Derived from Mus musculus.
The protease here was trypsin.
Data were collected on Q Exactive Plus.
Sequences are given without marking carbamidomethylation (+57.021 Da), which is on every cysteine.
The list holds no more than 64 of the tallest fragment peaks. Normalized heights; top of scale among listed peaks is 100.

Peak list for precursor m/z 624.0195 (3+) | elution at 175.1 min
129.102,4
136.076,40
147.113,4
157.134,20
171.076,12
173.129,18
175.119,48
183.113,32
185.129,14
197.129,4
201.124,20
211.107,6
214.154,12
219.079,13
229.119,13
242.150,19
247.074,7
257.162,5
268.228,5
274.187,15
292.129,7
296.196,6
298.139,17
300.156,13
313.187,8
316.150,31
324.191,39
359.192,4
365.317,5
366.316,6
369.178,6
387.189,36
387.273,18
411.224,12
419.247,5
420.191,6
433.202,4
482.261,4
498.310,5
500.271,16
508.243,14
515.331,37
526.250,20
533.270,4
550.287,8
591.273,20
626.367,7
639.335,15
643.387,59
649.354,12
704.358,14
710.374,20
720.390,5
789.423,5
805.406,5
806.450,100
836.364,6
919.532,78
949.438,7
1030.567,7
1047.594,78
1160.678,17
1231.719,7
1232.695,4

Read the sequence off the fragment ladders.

Precursor: m/z 624.0195; charge: 3+; neutral mass: 1869.037 Da.

Starting from water plus a proton (19.018), the y series reads from the C-terminus:
y1 175.119: +156.101 = R
y2 274.187: +99.068 = V
y3 387.273: +113.086 = L/I
y4 515.331: +128.058 = Q
y5 643.387: +128.056 = Q
y6 806.450: +163.063 = Y
y7 919.532: +113.082 = L/I
y8 1047.594: +128.062 = Q
y9 1160.678: +113.084 = L/I
y10 1231.719: +71.041 = A
Difference between MH+ and the last y ion: 638.32 = an unread stretch

We read the b series from the N-terminus, starting from a proton (1.007):
b ion 211.107: +210.100 = an unread stretch
b ion 324.191: +113.084 = L/I
b ion 411.224: +87.033 = S
b ion 526.250: +115.026 = D
b ion 639.335: +113.085 = L/I
b ion 710.374: +71.039 = A

Combined: [gap 210.100]LSDLALQLYQQLVR. These steps give only the mass of each gap. L is written for L/I.

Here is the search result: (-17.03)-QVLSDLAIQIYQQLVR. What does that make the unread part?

- (-17.03)-QV: calculated 210.100, observed 210.100
Its calculated mass is 1869.036 Da, and the precursor gives 1869.037.

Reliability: near certain, 99%
Identified fragments:
* 136.076 = imm Y
* 157.134 = internal-LA-CO
* 173.129 = internal-LS-CO
* 175.119 = y1
* 183.113 = a2
* 185.129 = internal-LA
* 201.124 = internal-LS
* 211.107 = b2
* 214.154 = internal-IQ-CO
* 229.119 = internal-DL
* 242.150 = internal-IQ
* 257.162 = y2-NH3
* 274.187 = y2
* 292.129 = internal-YQ
* 296.196 = a3
* 298.139 = internal-LSD-H2O
* 300.156 = internal-DLA
* 313.187 = internal-AIQ
* 316.150 = internal-LSD
* 324.191 = b3
* 387.189 = internal-SDLA
* 387.273 = y3
* 411.224 = b4
* 498.310 = y4-NH3
* 508.243 = b5-H2O
* 515.331 = y4
* 526.250 = b5
* 533.270 = internal-QIYQ
* 626.367 = y5-NH3
* 639.335 = b6
* 643.387 = y5
* 710.374 = b7
* 789.423 = y6-NH3
* 806.450 = y6
* 919.532 = y7
* 1030.567 = y8-NH3
* 1047.594 = y8
* 1160.678 = y9
* 1231.719 = y10